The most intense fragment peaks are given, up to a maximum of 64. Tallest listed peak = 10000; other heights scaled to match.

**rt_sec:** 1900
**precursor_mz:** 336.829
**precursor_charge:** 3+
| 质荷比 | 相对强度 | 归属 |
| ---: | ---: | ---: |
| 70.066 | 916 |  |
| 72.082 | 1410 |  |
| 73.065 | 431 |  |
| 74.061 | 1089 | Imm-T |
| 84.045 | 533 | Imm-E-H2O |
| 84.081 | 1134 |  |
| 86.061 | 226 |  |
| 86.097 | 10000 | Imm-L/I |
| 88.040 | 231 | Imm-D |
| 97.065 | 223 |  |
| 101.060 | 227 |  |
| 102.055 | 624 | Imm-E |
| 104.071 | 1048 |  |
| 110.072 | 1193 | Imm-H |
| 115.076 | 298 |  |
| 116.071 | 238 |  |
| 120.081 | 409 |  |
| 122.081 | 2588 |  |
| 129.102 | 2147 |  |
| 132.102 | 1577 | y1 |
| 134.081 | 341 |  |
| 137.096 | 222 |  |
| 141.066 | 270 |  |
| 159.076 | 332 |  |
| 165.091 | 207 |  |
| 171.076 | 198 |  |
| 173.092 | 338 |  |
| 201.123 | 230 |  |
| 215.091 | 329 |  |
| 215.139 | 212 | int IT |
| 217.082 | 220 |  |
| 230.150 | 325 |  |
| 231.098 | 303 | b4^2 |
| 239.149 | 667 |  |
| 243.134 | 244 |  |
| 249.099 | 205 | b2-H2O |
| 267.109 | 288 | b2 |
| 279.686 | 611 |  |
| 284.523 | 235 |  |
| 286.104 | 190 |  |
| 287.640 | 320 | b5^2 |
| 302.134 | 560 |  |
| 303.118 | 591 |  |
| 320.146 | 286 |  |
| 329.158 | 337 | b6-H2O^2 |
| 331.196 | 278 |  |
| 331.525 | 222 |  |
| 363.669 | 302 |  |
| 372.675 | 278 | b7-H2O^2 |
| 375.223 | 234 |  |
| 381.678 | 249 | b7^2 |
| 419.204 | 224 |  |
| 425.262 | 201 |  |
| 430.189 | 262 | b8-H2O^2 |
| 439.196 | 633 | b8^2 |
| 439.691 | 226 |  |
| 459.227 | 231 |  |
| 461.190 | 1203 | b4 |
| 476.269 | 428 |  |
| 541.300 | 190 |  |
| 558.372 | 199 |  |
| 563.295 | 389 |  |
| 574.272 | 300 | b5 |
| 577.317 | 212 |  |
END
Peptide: HEGHITSDL [secure, 98%]
Mods: none
Elemental formula: C42H65N13O16
Theoretical neutral mass: 1007.4672 Da
Backbone bonds with an ion: 5 of 8
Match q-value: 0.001
Protein: V-type proton ATPase subunit S1 (ATP6AP1, Q15904)
Stretches of unproven order: H1-E2, G3-H4, T6-S7

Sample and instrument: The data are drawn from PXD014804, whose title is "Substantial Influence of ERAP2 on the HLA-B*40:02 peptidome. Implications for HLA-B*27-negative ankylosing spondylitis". Origin (species): Homo sapiens. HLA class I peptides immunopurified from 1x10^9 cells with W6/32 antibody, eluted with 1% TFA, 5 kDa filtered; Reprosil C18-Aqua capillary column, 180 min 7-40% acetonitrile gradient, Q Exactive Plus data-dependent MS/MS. Recorded for this sample: strain: HMy2.C1R transfected with HLA-B*40:02; material: B lymphoblastoid cells; extract: HLA class I-bound peptides (W6/32 immunoaffinity, acid elution). No protease digestion was performed before the peptides were measured. Fragmentation was done with HCD.